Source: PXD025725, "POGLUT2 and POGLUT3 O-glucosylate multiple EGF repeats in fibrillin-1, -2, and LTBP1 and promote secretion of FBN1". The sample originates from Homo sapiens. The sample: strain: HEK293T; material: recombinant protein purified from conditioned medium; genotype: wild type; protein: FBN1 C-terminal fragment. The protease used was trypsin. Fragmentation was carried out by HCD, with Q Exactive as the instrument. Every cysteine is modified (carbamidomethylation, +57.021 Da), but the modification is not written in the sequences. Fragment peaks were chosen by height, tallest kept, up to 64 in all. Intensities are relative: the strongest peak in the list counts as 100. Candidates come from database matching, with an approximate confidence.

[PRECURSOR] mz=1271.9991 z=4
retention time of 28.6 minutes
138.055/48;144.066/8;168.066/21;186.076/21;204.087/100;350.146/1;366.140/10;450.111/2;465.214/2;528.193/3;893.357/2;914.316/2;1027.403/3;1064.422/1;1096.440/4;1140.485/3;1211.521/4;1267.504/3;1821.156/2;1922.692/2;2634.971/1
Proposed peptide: unknown